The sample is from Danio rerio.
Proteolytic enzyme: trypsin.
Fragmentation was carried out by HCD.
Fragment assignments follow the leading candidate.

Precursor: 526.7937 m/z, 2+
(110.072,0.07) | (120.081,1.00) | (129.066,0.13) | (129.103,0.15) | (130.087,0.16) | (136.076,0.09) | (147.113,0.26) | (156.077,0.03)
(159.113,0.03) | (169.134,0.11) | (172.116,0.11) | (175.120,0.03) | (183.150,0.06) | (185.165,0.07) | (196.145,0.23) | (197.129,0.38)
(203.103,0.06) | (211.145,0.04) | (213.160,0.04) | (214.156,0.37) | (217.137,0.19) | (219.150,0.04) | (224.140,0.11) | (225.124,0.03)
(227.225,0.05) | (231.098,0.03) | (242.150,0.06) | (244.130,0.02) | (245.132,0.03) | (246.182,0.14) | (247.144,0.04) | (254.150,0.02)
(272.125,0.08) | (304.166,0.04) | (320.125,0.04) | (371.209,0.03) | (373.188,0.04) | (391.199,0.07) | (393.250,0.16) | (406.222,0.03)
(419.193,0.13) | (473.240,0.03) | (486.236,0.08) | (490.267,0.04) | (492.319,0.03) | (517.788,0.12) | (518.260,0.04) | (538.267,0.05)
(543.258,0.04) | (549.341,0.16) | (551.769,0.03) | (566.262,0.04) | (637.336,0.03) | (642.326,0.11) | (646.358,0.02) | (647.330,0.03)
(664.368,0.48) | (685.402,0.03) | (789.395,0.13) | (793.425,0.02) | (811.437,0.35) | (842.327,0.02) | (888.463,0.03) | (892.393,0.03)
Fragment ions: 147.113 y_1, 246.182 y_2, 393.250 y_3, 492.319 y_4, 549.341 y_5, 664.368 y_6, 811.437 y_7, 406.222 y_7^2, 242.150 b_2, 129.103 y_1-H2O, 130.087 y_1-NH3, 224.140 b_2-H2O, 225.124 b_2-NH3, 371.209 b_3-H2O, 486.236 b_4-H2O, 543.258 b_5-H2O, 642.326 b_6-H2O, 789.395 b_7-H2O, 888.463 b_8-H2O, 214.156 a_2, 517.788 precursor-H2O^2, 219.150 int. VF-CO, 247.144 int. VF, 272.125 int. N(+0.98)GV, 304.166 int. GVF, 320.125 int. FN(+0.98)G, 419.193 int. FN(+0.98)GV, 120.081 Imm-F
ID: QIFN(+0.98)GVFVK
Estimated confidence: firm
Modifications: deamidation on N4; Error: +2.5 ppm; Intensity explained: 65%; Protein: Large ribosomal subunit protein uL30 (rpl7, Q6Q417); Organism: Danio rerio